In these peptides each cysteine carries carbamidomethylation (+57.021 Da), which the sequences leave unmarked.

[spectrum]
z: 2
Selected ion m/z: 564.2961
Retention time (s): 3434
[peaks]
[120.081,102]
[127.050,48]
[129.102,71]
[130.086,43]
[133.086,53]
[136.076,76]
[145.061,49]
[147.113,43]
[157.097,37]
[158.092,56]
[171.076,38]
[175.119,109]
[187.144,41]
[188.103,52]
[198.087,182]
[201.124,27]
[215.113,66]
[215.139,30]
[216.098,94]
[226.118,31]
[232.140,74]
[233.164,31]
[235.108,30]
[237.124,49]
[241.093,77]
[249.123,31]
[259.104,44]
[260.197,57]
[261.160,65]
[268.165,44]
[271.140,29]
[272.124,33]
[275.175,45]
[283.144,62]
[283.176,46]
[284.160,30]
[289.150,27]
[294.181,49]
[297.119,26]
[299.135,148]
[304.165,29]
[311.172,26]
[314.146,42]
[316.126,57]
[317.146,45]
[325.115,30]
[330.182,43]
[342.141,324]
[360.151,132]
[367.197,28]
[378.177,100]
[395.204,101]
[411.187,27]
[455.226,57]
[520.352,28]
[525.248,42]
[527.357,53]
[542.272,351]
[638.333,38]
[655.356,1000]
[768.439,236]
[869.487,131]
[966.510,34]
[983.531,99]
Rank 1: [+43.0058]-TNTILFYGR - almost certain, 99%
Formula: C51H78N14O15
Calculated mass: 1126.5771 Da
Error: +0.5 ppm
Matched intensity: 72%
Cleavages seen: 8 of 8
Source protein: Serpin B10 (SERPINB10, P48595)
Protein positions: 385-393
Organism: Homo sapiens
Observed mass: 1126.578 Da
Labelled peaks: 120.081: imm F, 136.076: imm Y, 145.061: b1, 158.092: y1-NH3, 175.119: y1, 187.144: int TI-CO, 188.103: int NT-CO, 198.087: int NT-H2O, 215.113: y2-NH3, 215.139: int TI, 216.098: int NT, 232.140: y2, 233.164: int LF-CO, 241.093: b2-H2O, 259.104: b2, 261.160: int LF, 342.141: b3-H2O, 360.151: b3, 378.177: y3-NH3, 395.204: y3, 455.226: b4-H2O, 525.248: y4-NH3, 542.272: y4, 638.333: y5-NH3, 655.356: y5, 768.439: y6, 869.487: y7, 966.510: y8-NH3, 983.531: y8

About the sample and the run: The sample analysed here came from Homo sapiens. Digestion enzyme: trypsin. The experiment used HCD for fragmentation.